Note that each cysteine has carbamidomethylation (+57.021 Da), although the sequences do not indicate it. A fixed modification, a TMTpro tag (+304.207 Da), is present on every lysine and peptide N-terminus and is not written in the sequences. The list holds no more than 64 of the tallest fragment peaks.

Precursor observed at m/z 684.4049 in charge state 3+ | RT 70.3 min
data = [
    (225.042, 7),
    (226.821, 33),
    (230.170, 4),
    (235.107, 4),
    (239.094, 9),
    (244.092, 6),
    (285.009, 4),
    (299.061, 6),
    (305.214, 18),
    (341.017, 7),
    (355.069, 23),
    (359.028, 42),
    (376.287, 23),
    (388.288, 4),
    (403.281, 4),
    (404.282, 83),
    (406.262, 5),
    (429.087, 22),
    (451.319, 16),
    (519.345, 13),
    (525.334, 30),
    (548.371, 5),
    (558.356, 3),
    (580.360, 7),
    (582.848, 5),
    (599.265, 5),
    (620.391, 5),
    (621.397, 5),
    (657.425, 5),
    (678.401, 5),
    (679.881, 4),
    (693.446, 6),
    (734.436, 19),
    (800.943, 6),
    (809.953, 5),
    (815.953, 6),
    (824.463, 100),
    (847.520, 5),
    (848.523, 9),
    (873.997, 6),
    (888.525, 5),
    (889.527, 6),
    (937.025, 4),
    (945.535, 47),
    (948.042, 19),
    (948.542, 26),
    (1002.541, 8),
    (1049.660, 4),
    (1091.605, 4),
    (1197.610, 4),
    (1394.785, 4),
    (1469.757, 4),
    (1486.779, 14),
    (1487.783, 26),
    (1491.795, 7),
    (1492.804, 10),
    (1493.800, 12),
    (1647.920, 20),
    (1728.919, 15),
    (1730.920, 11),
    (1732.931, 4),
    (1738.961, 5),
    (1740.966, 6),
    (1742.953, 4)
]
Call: VPGVTEDISRLEK
Estimated confidence: 99%
PTMs: only the fixed ones
Chemical formula: C78[13C]14H157N19[15N]4O28
Error: +0.4 ppm
Matched intensity: 42%
Backbone bonds with an ion: 8 of 12
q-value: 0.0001
Protein: 4-hydroxyphenylpyruvate dioxygenase (Bd3543, Q6MHJ8)
Residues: 278-290
Taxon: Bdellovibrio bacteriovorus
Residues whose order the peaks leave open: P2-G3, T5-E6, I8-R10
Identified fragments: tag ion 305.214; a1 376.287; b1 404.282; y1 451.319; y6²⁺ 525.334; b3 558.356; y2 580.360; y7²⁺ 582.848; PGVTED internal 599.265; b4 657.425; prec-H2O³⁺ 678.401; b10²⁺ 679.881; y3 693.446; b12²⁺ 800.943; y12-NH3²⁺ 815.953; y12²⁺ 824.463; b7 1002.541; y6 1049.660; y9 1394.785; y12 1647.920

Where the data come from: Organism of origin: Bdellovibrio bacteriovorus HD100. Conditions of this sample: strain: HD100 and K-12 MG1655; material: cell pellet; genotype: wild type; medium: Ca/HEPES buffer. Digestion: trypsin. The experiment used Orbitrap Fusion Lumos as its mass spectrometer.